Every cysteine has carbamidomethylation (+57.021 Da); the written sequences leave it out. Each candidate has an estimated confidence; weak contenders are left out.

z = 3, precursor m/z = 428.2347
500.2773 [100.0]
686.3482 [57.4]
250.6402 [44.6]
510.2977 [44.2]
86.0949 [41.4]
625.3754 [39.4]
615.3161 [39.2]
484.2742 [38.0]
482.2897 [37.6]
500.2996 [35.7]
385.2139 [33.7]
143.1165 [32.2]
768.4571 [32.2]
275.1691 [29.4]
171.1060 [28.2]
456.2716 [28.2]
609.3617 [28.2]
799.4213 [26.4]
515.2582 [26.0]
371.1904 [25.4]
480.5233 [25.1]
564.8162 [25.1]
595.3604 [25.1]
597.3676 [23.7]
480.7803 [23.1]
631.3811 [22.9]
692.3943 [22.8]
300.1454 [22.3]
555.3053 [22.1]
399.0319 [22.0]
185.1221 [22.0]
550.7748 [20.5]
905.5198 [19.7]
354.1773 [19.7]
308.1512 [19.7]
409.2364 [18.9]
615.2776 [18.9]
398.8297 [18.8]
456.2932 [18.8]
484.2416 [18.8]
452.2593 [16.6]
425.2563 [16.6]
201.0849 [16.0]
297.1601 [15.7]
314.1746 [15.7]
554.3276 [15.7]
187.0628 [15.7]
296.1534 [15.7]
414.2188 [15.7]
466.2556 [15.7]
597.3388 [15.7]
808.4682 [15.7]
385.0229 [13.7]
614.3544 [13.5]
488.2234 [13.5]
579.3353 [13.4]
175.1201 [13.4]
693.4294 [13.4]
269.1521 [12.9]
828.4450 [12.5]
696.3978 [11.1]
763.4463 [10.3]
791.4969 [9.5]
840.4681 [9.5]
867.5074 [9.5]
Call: GLEALLADPQQK
How sure: 99%
Precursor error: -8.2 ppm
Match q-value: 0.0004
Protein: Nucleolar protein 11 (NOL11, Q9H8H0)
Location: 131-142
Observed mass: 1281.682 Da
Residues whose order the peaks leave open: G1-A4, P9-Q10, Q11-K12
Fragment matches: 86.0949 [L/I immonium]; 143.1165 [a2]; 250.6402 [y4(2+)]; 275.1691 [y2]; 308.1512 [y5(2+)]; 354.1773 [internal PQQ]; 371.1904 [b4]; 385.2139 [y3-H2O]; 466.2556 [b5-H2O]; 484.2742 [b5]; 500.2773 [y4]; 579.3353 [b6-H2O]; 597.3676 [b6]; 615.3161 [y5]; 686.3482 [y6]; 799.4213 [y7]

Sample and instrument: Sample organism: Homo sapiens. Experimental condition: strain: induced pluripotent stem cell line 606A1, passage 46; material: cell lysate. The protein sample was treated with trypsin for digestion. The data come from TripleTOF 5600.